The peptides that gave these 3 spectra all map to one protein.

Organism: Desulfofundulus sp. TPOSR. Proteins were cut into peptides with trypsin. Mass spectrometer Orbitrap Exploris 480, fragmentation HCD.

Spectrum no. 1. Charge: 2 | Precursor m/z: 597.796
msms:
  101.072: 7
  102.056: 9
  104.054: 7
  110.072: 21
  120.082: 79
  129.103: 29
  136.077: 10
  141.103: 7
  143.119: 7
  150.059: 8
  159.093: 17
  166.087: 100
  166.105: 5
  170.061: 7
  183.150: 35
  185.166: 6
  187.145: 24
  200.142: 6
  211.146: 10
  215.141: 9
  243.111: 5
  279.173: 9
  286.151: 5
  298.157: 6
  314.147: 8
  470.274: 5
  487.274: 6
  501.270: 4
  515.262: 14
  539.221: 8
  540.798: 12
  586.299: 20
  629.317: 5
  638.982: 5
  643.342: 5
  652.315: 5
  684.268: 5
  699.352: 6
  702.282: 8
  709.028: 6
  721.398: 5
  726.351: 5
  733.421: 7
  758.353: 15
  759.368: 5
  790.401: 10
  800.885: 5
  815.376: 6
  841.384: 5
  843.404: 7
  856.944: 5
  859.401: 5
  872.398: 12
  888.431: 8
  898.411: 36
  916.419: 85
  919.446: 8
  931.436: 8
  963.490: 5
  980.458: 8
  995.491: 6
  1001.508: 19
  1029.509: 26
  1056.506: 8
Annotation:
166.087  y1
279.173  y2
980.458  y9
215.141  b2
515.262  b4
586.299  b5
758.353  b7
859.401  b8
916.419  b9
1029.509  b10
841.384  b8-H2O
898.411  b9-H2O
187.145  a2
487.274  a4
888.431  a9
1001.508  a10
110.072  imm(H)
120.082  imm(F)
136.077  imm(Y)
Peptide call: TIYHAGDTGLF
Probability: 99%
Not ruled out: nothing close

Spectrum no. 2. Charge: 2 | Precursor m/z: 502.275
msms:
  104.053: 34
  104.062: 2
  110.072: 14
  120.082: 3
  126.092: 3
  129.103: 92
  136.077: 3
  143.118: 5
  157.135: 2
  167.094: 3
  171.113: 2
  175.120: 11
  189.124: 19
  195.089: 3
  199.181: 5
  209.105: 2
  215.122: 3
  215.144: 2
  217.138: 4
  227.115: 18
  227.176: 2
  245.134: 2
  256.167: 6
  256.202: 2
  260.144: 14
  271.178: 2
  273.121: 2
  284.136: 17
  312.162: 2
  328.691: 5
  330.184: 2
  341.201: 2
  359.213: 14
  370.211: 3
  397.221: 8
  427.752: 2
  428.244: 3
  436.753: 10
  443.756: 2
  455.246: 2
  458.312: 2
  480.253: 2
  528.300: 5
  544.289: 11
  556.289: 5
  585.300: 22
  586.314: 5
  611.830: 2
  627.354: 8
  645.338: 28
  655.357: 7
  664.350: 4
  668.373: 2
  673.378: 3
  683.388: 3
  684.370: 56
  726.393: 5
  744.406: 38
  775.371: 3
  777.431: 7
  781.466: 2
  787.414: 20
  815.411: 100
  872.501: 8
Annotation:
227.115  y2
284.136  y3
397.221  y4
544.289  y5
645.338  y6
744.406  y7
872.501  y8
436.753  y8++
260.144  b2
359.213  b3
777.431  b7
209.105  y2-H2O
726.393  y7-H2O
427.752  y8-H2O++
428.244  y8-NH3++
341.201  b3-H2O
104.053  imm(M)
110.072  imm(H)
120.082  imm(F)
Peptide call: MKVTFLGHA
Probability: 99%
Not ruled out: nothing close

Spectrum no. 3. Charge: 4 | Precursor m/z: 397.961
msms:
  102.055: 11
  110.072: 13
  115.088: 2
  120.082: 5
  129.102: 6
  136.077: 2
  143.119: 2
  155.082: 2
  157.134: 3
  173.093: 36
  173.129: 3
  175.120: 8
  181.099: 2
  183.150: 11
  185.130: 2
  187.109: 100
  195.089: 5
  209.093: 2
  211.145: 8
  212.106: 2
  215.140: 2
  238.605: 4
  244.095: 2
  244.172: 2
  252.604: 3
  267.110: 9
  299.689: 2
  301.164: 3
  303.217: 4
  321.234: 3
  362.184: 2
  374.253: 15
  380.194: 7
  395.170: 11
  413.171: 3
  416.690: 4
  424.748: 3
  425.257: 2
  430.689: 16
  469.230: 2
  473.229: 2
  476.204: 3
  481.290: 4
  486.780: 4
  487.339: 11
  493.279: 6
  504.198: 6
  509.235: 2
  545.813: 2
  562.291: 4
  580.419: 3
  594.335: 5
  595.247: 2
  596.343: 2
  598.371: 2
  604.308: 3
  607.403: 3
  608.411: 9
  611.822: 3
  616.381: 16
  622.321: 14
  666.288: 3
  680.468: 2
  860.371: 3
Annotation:
175.120  y1
303.217  y2
374.253  y3
487.339  y4
244.172  y4++
616.381  y5
486.780  y9++
195.089  b2
504.198  b5
252.604  b5++
395.170  b8++
860.371  b9
430.689  b9++
598.371  y5-H2O
299.689  y5-H2O++
476.204  a5
244.095  internal GDA
102.055  imm(E)
110.072  imm(H)
Peptide call: GHGDHLGDAIEIAKR
Probability: 99%
Not ruled out: nothing close

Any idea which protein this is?
UPF0173 metal-dependent hydrolase SAMN02745219_00930 (SAMN02745219_00930, A0A1M6DIU6, Desulfofundulus thermosubterraneus).

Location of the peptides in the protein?
MKVTFLGHA (1-9), GHGDHLGDAIEIAKR (48-62), TIYHAGDTGLF (134-144).

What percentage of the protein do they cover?
They account for 35 of the protein's 227 residues (15%).